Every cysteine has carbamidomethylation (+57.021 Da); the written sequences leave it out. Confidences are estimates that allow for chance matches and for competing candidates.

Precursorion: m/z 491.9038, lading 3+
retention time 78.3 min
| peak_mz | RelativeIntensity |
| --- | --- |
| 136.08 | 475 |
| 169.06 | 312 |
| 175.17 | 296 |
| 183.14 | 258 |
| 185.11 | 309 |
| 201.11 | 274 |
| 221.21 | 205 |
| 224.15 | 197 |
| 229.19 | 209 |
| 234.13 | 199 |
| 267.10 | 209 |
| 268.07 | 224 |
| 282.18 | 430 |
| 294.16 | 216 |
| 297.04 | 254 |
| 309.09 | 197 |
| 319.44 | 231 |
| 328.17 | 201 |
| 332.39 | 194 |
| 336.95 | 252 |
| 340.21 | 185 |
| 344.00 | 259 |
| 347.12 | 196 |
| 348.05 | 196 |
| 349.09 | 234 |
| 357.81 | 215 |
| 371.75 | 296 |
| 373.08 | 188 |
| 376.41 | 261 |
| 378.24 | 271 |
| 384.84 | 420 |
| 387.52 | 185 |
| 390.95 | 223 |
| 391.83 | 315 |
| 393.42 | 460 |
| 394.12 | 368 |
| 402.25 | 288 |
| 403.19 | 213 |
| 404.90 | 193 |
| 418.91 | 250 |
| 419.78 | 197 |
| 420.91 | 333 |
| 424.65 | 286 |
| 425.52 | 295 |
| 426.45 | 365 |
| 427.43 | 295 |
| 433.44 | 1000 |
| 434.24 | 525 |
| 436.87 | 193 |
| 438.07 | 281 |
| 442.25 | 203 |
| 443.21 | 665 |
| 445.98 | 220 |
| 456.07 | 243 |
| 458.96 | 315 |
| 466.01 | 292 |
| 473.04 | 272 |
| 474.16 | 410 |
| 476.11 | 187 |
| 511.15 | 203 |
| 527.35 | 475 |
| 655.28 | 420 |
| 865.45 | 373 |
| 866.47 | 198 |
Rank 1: NS(+79.97)VDIPLQTHNR - 0.98
PTMs: phosphorylation on S2
Calculated monoisotopic mass: 1472.6773 Da
Mass error: +8.3 ppm
Bond coverage: 7 of 11
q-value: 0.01
Organism: Saccharomyces cerevisiae
Order not fixed by the main ion series: N1-S2, V3-I5, H10-N11
Peak annotations: 175.17 y1; 426.45 y3; 527.35 y4; 655.28 y5; 384.84 y6(2+); 865.45 y7; 433.44 y7(2+); 282.18 b2; 474.16 b8(2+); 425.52 b8-H3PO4(2+); 476.11 b9-H3PO4(2+); 458.96 parent-H3PO4(3+); 866.47 y7 13C

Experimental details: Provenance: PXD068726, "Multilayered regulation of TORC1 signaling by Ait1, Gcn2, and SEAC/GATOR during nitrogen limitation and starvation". Derived from Saccharomyces cerevisiae. Peptides were produced with trypsin as the protease. Instrument | Orbitrap Fusion Lumos. Fragment m/z values are accurate only to about 0.5.